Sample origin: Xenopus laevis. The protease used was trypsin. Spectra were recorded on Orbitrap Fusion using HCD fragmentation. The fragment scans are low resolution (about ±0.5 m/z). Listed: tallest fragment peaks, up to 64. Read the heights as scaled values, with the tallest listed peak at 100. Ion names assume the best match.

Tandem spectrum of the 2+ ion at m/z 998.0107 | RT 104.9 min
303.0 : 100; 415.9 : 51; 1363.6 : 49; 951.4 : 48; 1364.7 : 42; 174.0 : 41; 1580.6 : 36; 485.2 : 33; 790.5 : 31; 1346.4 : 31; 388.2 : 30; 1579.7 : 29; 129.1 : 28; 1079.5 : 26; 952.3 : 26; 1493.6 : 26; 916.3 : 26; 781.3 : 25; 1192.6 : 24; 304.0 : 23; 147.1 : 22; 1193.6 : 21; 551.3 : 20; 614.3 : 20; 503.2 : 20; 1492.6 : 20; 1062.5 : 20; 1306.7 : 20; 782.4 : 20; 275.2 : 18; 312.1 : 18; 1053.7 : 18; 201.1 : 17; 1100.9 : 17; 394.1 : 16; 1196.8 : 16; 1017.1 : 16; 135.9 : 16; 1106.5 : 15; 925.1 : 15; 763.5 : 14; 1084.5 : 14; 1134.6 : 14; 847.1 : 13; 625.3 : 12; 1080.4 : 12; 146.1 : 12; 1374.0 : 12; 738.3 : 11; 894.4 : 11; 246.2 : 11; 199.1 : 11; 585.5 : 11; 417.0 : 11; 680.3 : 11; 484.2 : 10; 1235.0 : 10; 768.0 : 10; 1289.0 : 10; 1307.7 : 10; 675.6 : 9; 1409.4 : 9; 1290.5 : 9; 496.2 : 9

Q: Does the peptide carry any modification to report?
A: Yes - acetylation on the N-terminus.

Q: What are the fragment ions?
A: {"135.9": "immonium Y", "146.1": "a(1)", "147.1": "y(1)", "174.0": "b(1)", "275.2": "y(2)", "303.0": "b(2)", "388.2": "y(3)", "485.2": "b(4)-H2O", "503.2": "b(4)", "551.3": "y(4)", "614.3": "b(5)-H2O", "680.3": "y(5)", "781.3": "y(6)", "790.5": "y(14) 2+", "847.1": "y(15) 2+", "894.4": "y(7)", "916.3": "b(8)", "951.4": "y(8)", "952.3": "y(8) iso1", "1062.5": "y(9)-NH3", "1079.5": "y(9)", "1080.4": "y(9) iso1", "1192.6": "y(10)", "1193.6": "y(10) iso1", "1306.7": "y(11)", "1307.7": "y(11) iso1", "1363.6": "y(12)", "1364.7": "y(12) iso1", "1492.6": "y(13)", "1579.7": "y(14)"}

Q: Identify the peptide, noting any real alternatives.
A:
* (+42.01)-MELSEGNLQGLTEYLKK, 0.99